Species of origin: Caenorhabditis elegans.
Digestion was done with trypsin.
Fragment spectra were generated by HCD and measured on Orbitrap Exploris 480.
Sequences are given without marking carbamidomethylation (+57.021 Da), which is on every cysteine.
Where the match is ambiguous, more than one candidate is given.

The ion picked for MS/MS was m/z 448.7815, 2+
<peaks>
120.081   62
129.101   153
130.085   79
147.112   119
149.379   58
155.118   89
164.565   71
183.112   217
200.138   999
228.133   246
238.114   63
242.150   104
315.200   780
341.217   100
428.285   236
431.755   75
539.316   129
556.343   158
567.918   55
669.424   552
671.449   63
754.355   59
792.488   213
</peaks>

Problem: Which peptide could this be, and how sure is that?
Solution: {"NLLQLPAK": "95%", "NILQLPAK": "5%"}

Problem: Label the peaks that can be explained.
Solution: 147.112 y1 | 315.200 y3 | 428.285 y4 | 556.343 y5 | 669.424 y6 | 228.133 b2 | 341.217 b3 | 129.101 y1-H2O | 130.085 y1-NH3 | 539.316 y5-NH3 | 200.138 a2 | 242.150 internal-LQ

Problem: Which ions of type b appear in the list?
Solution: b2 and b3.

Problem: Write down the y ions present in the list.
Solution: y1, y3, y4, y5 and y6.

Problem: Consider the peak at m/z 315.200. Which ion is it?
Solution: m/z 315.200 is y3: the last 3 residues (PAK), charge 1+.